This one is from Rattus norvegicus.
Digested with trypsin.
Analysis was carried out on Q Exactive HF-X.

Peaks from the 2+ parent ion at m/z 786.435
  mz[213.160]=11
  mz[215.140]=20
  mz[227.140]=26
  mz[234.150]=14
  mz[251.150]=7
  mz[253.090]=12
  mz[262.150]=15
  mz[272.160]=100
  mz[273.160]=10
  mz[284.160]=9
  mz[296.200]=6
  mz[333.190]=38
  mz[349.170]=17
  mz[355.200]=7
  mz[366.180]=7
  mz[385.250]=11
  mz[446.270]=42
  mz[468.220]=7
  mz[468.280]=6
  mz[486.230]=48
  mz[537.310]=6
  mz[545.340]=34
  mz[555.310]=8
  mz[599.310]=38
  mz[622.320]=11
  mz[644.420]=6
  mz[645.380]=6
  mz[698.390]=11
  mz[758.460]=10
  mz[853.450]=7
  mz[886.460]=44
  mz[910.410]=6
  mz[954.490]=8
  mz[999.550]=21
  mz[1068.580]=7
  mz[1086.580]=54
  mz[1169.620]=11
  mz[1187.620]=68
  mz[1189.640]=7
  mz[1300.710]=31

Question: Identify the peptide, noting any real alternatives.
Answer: TAVLTSLTSVLHDSK, firm

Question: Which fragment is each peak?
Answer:
213.160  internal VL
215.140  internal LT
251.150  internal LH
272.160  b3
349.170  y3
385.250  b4
468.220  y4-H2O
468.280  b5-H2O
486.230  y4
555.310  b6-H2O
599.310  y5
698.390  y6
886.460  y8
999.550  y9
1068.580  y10-H2O
1086.580  y10
1169.620  y11-H2O
1187.620  y11
1300.710  y12

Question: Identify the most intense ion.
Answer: Ion b3 is the peak at m/z 272.160: the first 3 residues (TAV), charge 1+.

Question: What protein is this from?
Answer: Cytochrome P450 2C13, male-specific (Cyp2c13, P20814), residues 385 to 399.

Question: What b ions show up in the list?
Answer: b3 and b4.